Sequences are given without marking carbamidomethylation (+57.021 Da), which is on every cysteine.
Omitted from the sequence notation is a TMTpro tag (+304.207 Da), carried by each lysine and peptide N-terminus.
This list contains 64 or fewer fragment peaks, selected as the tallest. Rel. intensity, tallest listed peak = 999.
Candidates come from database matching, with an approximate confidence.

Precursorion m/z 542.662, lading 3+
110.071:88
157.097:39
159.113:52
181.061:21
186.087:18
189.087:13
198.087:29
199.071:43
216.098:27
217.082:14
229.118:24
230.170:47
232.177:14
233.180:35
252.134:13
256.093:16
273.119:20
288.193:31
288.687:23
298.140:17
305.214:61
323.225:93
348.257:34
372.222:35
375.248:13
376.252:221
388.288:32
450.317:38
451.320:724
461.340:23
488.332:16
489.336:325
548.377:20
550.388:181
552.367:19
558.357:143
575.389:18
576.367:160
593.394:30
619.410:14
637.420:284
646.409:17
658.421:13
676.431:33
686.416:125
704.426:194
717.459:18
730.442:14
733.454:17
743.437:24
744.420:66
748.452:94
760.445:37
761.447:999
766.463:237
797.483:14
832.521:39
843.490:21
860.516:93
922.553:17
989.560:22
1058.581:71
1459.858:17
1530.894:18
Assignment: AISQGVESVK (0.99)
Modified residues: only the fixed ones
Chemical formula: C59[13C]14H126N14[15N]4O22
Intensity explained: 85%
Taxon: Rattus norvegicus
Peak assignments: 451.320 (y1+) | 550.388 (y2+) | 637.420 (y3+) | 766.463 (y4+) | 922.553 (y6+) | 376.252 (b1+) | 489.336 (b2+) | 576.367 (b3+) | 704.426 (b4+) | 761.447 (b5+) | 860.516 (b6+) | 989.560 (b7+) | 619.410 (y3-H2O+) | 748.452 (y4-H2O+) | 558.357 (b3-H2O+) | 686.416 (b4-H2O+) | 743.437 (b5-H2O+) | 744.420 (b5-NH3+) | 843.490 (b6-NH3+) | 1058.581 (b8-H2O+) | 348.257 (a1+) | 461.340 (a2+) | 548.377 (a3+) | 676.431 (a4+) | 733.454 (a5+) | 832.521 (a6+) | 157.097 (internal GV) | 186.087 (internal QG) | 189.087 (internal ES-CO) | 198.087 (internal SQ-H2O) | 199.071 (internal ES-H2O) | 216.098 (internal SQ) | 217.082 (internal ES) | 229.118 (internal VE) | 273.119 (internal SQG) | 305.214 (whole tag)

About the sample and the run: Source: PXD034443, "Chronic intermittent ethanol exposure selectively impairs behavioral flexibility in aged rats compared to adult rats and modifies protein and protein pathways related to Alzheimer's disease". Species of origin: Rattus norvegicus. Conditions of this sample: material: hippocampus; time: aged (70 weeks old at start); tmt mix: ethanol gavage and water gavage rats; fraction: 4. Proteins were subjected to digestion with trypsin. Data were collected on Q Exactive HF.